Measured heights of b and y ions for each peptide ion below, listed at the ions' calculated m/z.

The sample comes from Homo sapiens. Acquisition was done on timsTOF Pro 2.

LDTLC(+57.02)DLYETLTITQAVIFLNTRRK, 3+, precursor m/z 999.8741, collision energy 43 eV
<peaks>
* 229.118 = 669 [b2]
* 330.166 = 569 [b3]
* 443.250 = 187 [b4]
* 524.325 = 408 [y8(2+)]
* 573.859 = 456 [y9(2+)]
* 603.281 = 578 [b5]
* 609.378 = 599 [y10(2+)]
* 673.407 = 525 [y11(2+)]
* 718.308 = 282 [b6]
* 723.931 = 664 [y12(2+)]
* 780.473 = 456 [y13(2+)]
* 830.996 = 525 [y14(2+)]
* 831.392 = 252 [b7]
* 887.539 = 421 [y15(2+)]
* 938.062 = 417 [y16(2+)]
* 994.455 = 395 [b8]
* 1002.584 = 313 [y17(2+)]
* 1084.115 = 999 [y18(2+)]
* 1123.498 = 235 [b9]
* 1140.657 = 308 [y19(2+)]
* 1198.171 = 430 [y20(2+)]
* 1278.186 = 521 [y21(2+)]
* 1334.728 = 109 [y22(2+)]
* 1337.629 = 321 [b11]
* 1385.252 = 343 [y23(2+)]
* 1442.766 = 226 [y24(2+)]
</peaks>

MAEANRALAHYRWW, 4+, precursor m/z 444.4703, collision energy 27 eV
<peaks>
* 205.097 = 70 [y1]
* 547.278 = 581 [y3]
* 629.833 = 921 [y9(2+)]
* 686.855 = 813 [y10(2+)]
* 710.341 = 496 [y4]
* 722.373 = 619 [y11(2+)]
* 786.895 = 999 [y12(2+)]
* 847.400 = 759 [y5]
* 918.437 = 472 [y6]
* 1102.558 = 635 [y8]
</peaks>

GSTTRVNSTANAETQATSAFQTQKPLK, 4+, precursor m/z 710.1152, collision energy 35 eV
<peaks>
* 260.197 = 119 [y2]
* 357.250 = 475 [y3]
* 421.758 = 761 [y7(2+)]
* 485.345 = 794 [y4]
* 488.246 = 735 [b10(2+)]
* 503.257 = 540 [b5]
* 545.268 = 832 [b11(2+)]
* 580.786 = 621 [b12(2+)]
* 602.326 = 491 [b6]
* 624.851 = 545 [y11(2+)]
* 660.370 = 346 [y12(2+)]
* 714.451 = 572 [y6]
* 716.369 = 405 [b7]
* 724.399 = 410 [y13(2+)]
* 774.923 = 324 [y14(2+)]
* 795.379 = 540 [b16(2+)]
* 803.401 = 448 [b8]
* 839.444 = 389 [y15(2+)]
* 842.509 = 362 [y7]
* 874.963 = 999 [y16(2+)]
* 904.448 = 362 [b9]
* 931.984 = 454 [y17(2+)]
* 967.503 = 637 [y18(2+)]
* 975.485 = 178 [b10]
* 989.578 = 227 [y8]
* 1060.615 = 589 [y9]
* 1061.542 = 729 [y20(2+)]
* 1089.528 = 254 [b11]
* 1147.647 = 362 [y10]
* 1160.565 = 513 [b12]
* 1248.695 = 281 [y11]
* 1289.608 = 302 [b13]
* 1319.732 = 443 [y12]
* 1548.838 = 367 [y14]
</peaks>

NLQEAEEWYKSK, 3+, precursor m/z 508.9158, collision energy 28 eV
<peaks>
* 234.145 = 139 [y2]
* 362.240 = 147 [y3]
* 485.235 = 332 [b4]
* 485.237 = 613 [y7(2+)]
* 520.756 = 995 [y8(2+)]
* 525.303 = 999 [y4]
* 556.273 = 270 [b5]
* 585.277 = 517 [y9(2+)]
* 649.307 = 401 [y10(2+)]
* 711.382 = 756 [y5]
* 814.358 = 162 [b7]
* 840.425 = 401 [y6]
* 969.468 = 235 [y7]
* 1000.437 = 35 [b8]
* 1040.505 = 85 [y8]
* 1169.547 = 243 [y9]
</peaks>

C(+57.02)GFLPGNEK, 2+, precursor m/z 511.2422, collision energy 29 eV
<peaks>
* 218.059 = 178 [b2]
* 276.155 = 148 [y2]
* 365.128 = 406 [b3]
* 390.198 = 127 [y3]
* 447.220 = 161 [y4]
* 478.212 = 214 [b4]
* 544.273 = 999 [y5]
* 575.265 = 171 [b5]
* 657.357 = 441 [y6]
* 746.329 = 176 [b7]
* 804.425 = 240 [y7]
* 861.446 = 230 [y8]
</peaks>

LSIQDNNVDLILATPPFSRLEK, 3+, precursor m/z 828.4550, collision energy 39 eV
<peaks>
* 314.207 = 502 [b3]
* 487.277 = 981 [y8(2+)]
* 537.801 = 768 [y9(2+)]
* 557.293 = 144 [b5]
* 573.319 = 999 [y10(2+)]
* 629.861 = 589 [y11(2+)]
* 632.373 = 404 [y5]
* 785.379 = 358 [b7]
* 800.459 = 294 [y14(2+)]
* 849.993 = 843 [y15(2+)]
* 876.494 = 421 [y7]
* 884.447 = 289 [b8]
* 907.015 = 531 [y16(2+)]
* 964.036 = 751 [y17(2+)]
* 973.547 = 508 [y8]
* 999.474 = 508 [b9]
* 1021.549 = 693 [y18(2+)]
* 1074.594 = 271 [y9]
* 1085.579 = 762 [y19(2+)]
* 1112.558 = 283 [b10]
* 1142.121 = 52 [y20(2+)]
* 1145.631 = 606 [y10]
* 1185.637 = 606 [y21(2+)]
* 1225.642 = 589 [b11]
* 1258.715 = 260 [y11]
* 1599.911 = 133 [y14]
</peaks>

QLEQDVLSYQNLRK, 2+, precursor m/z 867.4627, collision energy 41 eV
<peaks>
* 371.193 = 999 [b3]
* 499.251 = 560 [b4]
* 530.341 = 868 [y4]
* 614.278 = 523 [b5]
* 658.399 = 280 [y5]
* 713.346 = 598 [b6]
* 821.463 = 672 [y6]
* 908.495 = 691 [y7]
* 1021.579 = 859 [y8]
* 1120.647 = 700 [y9]
* 1235.674 = 383 [y10]
</peaks>

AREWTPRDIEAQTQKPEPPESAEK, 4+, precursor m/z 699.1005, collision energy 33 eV
<peaks>
* 379.190 = 661 [y7(2+)]
* 434.225 = 730 [y4]
* 492.238 = 453 [y9(2+)]
* 556.285 = 907 [y10(2+)]
* 620.314 = 684 [y11(2+)]
* 627.815 = 999 [b10(2+)]
* 727.363 = 876 [b12(2+)]
* 741.368 = 446 [b6]
* 757.373 = 384 [y7]
* 770.386 = 146 [y14(2+)]
* 777.887 = 899 [b13(2+)]
* 841.916 = 146 [b14(2+)]
* 886.415 = 423 [y8]
* 983.468 = 930 [y9]
* 1019.011 = 492 [b17(2+)]
* 1067.537 = 630 [b18(2+)]
* 1259.620 = 515 [b22(2+)]
</peaks>